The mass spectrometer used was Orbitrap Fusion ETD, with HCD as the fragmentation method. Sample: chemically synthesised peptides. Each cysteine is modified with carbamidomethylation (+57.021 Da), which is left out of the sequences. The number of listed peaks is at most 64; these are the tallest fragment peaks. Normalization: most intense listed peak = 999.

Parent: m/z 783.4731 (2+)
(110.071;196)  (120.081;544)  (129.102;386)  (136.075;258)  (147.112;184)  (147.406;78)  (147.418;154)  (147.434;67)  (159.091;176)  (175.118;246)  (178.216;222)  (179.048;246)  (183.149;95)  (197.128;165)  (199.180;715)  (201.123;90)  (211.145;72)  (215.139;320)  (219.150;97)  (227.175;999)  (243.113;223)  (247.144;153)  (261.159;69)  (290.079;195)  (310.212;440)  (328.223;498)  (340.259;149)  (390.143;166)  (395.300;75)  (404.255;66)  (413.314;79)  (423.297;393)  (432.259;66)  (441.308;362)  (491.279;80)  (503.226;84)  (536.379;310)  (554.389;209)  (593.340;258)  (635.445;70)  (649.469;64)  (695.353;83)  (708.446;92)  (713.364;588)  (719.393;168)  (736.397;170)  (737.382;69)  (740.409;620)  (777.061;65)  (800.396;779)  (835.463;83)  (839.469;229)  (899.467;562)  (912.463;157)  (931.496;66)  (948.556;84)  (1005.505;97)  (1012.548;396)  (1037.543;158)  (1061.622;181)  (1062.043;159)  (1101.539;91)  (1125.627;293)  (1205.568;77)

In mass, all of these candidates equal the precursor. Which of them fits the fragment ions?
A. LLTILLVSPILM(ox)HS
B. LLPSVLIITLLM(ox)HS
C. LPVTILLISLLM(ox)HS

It's A: LLTILLVSPILM(ox)HS. Matching the b and y ions to the spectrum gives 12 for A, 4 for B and 5 for C.

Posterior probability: 99%
Explained peaks: y2 +HS = 243.113 | y3 +M(ox) = 390.143 | y4 +L = 503.226 | y6 +PI = 713.364 | y7 +S = 800.396 | y8 +V = 899.467 | y9 +L = 1012.548 | y10 +L = 1125.627 | b2 +LL = 227.175 | b3 +T = 328.223 | b4 +I = 441.308 | b5 +L = 554.389 | y6-18 = 695.353 | y7-64 = 736.397 | y8-64 = 835.463 | y9-64 = 948.556 | y10-64 = 1061.622 | b3-18 = 310.212 | b4-18 = 423.297 | b5-18 = 536.379 | b6-18 = 649.469 | a2 = 199.180 | a4 = 413.314 | int PI-28 = 183.149 | int LT-18 = 197.128 | int PI = 211.145 | int LT = 215.139 | int ILL = 340.259 | imm H = 110.071